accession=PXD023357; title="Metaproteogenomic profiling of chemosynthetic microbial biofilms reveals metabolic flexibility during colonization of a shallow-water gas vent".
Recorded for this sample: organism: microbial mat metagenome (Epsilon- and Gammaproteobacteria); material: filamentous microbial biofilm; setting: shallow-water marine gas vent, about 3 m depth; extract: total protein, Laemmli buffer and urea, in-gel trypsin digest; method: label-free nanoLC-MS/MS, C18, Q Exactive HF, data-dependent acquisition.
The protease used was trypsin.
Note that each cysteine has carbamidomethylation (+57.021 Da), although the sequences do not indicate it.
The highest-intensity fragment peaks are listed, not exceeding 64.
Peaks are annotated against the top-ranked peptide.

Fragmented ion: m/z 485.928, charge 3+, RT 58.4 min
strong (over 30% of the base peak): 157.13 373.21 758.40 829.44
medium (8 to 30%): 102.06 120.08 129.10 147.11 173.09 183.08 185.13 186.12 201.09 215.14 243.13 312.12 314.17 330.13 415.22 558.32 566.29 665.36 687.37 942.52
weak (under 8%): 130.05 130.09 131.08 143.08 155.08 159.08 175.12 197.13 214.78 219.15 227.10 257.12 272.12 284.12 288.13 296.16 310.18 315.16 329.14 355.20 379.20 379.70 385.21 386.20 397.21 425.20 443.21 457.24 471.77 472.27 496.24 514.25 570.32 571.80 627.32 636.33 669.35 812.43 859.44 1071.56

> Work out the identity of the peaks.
{"imm. E": 102.06, "y1-H2O": 129.10, "y1-NH3": 130.09, "AA internal": 143.08, "y1": 147.11, "a2": 157.13, "EA-CO internal": 173.09, "EA-H2O internal": 183.08, "b2": 185.13, "GK internal": 186.12, "EA internal": 201.09, "IE-CO internal": 215.14, "PE internal": 227.10, "IE internal": 243.13, "AAE internal": 272.12, "b3-H2O": 296.16, "EAE-H2O internal": 312.12, "b3": 314.17, "EGK internal": 315.16, "AAEG internal": 329.14, "EAE internal": 330.13, "y3-H2O": 355.20, "y3": 373.21, "y7²⁺": 379.70, "b4": 385.21, "AEGK internal": 386.20, "y8²⁺": 415.22, "IEAE internal": 443.21, "y9²⁺": 471.77, "y9²⁺ 13C": 472.27, "b5-H2O": 496.24, "b5": 514.25, "y5": 558.32, "y11²⁺": 571.80, "y12-H2O²⁺": 627.32, "y12²⁺": 636.33, "y6-H2O": 669.35, "y6": 687.37, "y7": 758.40, "y8": 829.44, "y9": 942.52, "y10": 1071.56}

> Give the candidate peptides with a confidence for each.
AIEAELAAEGKPEK (99%)